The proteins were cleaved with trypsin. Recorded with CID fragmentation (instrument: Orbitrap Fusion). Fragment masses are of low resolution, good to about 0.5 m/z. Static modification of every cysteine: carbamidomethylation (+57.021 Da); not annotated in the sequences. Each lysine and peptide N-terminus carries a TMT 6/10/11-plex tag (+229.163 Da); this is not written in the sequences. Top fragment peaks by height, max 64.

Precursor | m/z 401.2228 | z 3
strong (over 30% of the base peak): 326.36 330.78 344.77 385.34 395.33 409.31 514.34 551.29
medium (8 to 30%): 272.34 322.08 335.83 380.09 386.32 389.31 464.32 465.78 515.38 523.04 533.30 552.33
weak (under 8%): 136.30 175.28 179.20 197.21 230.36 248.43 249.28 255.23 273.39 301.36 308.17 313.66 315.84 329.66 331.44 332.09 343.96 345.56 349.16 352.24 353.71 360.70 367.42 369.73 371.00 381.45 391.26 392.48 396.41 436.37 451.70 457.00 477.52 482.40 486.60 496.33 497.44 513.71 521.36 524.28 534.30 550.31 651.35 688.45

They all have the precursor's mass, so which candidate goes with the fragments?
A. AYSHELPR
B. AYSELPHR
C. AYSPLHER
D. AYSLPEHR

Selected: A, AYSHELPR.

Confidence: confident, 99%
Peak identities:
514.34,y4 or b7^2
395.33,precursor-H2O^3
551.29,b3
385.34,y3
344.77,b4^2
326.36,y5^2
409.31,b5^2
335.83,b4-H2O^2
272.34,y2
464.32,b2
465.78,b6^2
533.30,b3-H2O
552.33,b3 iso1
386.32,y3 iso1
175.28,y1
688.45,b4
651.35,y5
255.23,y2-NH3
301.36,b1
369.73,y6^2
534.30,b3-H2O iso1